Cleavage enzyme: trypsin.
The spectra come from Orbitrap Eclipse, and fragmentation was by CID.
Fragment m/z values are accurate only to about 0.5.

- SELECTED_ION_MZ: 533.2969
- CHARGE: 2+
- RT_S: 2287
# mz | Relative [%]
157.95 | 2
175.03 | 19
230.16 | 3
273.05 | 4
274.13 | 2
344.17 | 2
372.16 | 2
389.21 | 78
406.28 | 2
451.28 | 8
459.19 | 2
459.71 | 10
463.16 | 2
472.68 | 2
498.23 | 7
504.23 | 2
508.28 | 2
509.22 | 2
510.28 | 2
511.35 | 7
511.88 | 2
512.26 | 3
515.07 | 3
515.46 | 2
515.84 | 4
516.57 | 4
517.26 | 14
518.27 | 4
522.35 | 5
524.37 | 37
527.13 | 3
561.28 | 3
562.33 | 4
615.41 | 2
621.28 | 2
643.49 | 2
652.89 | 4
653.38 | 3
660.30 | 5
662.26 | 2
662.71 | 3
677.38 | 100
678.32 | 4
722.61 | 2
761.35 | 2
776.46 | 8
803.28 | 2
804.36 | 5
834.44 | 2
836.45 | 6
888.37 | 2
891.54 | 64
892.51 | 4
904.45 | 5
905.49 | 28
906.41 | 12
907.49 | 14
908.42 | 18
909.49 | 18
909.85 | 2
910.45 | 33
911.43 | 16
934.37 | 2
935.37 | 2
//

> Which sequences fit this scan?
[TMTpro]-TGVDVDR, firm

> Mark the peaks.
175.03: y1
389.21: y3
504.23: y4
660.30: y6
406.28: b1
463.16: b2
562.33: b3
677.38: b4
776.46: b5
891.54: b6
273.05: y2-NH3
372.16: y3-NH3
524.37: prec-H2O++
678.32: b4 iso1
892.51: b6 iso1

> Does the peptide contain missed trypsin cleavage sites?
There are none.

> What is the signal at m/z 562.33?
The peak at m/z 562.33 is b3: the first 3 residues (TGV), charge 1+.